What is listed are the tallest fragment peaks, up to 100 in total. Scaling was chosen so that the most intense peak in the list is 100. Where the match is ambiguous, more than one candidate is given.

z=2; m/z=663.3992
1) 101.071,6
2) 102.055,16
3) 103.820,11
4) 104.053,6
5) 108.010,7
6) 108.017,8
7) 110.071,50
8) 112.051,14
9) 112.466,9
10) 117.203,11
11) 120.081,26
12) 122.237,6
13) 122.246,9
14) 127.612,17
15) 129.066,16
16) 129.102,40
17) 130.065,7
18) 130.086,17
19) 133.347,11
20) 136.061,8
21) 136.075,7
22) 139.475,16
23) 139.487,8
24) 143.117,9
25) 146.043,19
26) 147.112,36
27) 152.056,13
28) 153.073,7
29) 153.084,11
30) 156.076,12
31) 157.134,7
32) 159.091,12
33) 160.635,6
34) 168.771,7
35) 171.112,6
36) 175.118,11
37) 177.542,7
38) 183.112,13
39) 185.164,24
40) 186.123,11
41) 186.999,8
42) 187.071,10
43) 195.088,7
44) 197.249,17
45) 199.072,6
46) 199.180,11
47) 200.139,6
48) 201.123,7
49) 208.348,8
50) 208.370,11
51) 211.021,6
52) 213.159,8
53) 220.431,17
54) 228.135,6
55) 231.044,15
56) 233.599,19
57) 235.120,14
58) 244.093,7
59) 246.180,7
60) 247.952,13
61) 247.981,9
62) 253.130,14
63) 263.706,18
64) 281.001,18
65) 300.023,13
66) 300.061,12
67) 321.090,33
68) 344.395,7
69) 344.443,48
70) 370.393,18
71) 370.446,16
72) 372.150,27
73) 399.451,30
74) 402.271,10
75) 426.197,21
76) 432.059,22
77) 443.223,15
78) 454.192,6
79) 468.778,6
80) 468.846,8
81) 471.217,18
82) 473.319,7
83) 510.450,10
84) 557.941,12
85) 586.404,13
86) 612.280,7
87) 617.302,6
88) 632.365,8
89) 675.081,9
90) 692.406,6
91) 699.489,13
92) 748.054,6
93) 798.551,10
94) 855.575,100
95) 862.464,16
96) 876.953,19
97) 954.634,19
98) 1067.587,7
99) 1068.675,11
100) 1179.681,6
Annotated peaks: 147.112 (y1 +K); 473.319 (y4 +RGI); 586.404 (y5 +L); 699.489 (y6 +L); 798.551 (y7 +V); 855.575 (y8 +G); 954.634 (y9 +V); 1068.675 (y10 +N); 129.066 (b2 +AG); 372.150 (b4 +EN); 471.217 (b5 +V); 1179.681 (b12); 129.102 (y1-H2O); 130.086 (y1-NH3); 454.192 (b5-NH3); 101.071 (a2); 443.223 (a5); 102.055 (E immonium)
Shortlist:
- AGENVGVLLRGIK	0.99
Chemical formula: C58H104N18O17
Mass error: +0.9 ppm
Share of listed intensity explained: 27%
Backbone bonds with an ion: 9 of 12
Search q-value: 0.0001
Order not shown by the fragments: A1-G2, R10-I12

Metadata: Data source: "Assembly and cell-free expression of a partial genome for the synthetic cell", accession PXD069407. Sample conditions: material: cell-free expression reaction (PURE system); time: 16 h at 37 °C; extract: tryptic digest. Digestion enzyme: trypsin. The instrument was Q Exactive.